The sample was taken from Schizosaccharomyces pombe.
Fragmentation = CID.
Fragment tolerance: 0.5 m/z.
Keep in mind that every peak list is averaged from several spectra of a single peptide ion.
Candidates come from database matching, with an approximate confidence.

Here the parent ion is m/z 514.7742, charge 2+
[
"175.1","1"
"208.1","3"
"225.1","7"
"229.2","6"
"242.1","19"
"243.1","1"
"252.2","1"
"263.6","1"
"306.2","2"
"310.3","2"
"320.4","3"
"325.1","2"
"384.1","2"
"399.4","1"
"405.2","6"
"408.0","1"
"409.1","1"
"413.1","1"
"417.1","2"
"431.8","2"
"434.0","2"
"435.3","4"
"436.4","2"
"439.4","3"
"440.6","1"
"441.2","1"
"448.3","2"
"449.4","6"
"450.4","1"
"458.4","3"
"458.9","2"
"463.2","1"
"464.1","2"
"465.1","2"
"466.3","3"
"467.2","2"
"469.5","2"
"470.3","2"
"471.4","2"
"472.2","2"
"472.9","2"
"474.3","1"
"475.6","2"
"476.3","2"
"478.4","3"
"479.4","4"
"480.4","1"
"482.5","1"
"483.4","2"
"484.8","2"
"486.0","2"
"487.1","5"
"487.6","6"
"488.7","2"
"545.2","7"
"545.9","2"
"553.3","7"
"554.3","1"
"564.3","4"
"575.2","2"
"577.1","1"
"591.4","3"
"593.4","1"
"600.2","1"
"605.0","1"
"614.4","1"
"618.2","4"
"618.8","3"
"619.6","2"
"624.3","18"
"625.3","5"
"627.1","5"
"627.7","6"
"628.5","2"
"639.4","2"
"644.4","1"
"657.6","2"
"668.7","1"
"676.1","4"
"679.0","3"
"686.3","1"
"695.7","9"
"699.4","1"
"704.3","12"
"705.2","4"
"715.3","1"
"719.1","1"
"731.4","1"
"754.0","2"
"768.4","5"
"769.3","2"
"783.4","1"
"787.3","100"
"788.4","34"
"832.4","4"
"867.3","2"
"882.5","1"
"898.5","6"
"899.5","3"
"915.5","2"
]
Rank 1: LQYASGVYK [almost certain]
Modifications: none
Matched intensity: 51%
Bond coverage: 4 of 8
Source protein: Orotidine 5'-phosphate decarboxylase (ura4, P14965)
Protein positions: 105-113
Residues the ladder does not order: L1-Q2, G6-K9
Ion assignments:
m/z 225.1: b2-NH3
m/z 242.1: b2
m/z 405.2: b3
m/z 466.3: y4
m/z 545.2: b5-H2O
m/z 553.3: y5
m/z 554.3: y5 M+1
m/z 624.3: y6
m/z 625.3: y6 M+1
m/z 787.3: y7
m/z 788.4: y7 M+1
m/z 898.5: y8-NH3
m/z 899.5: y8-NH3 M+1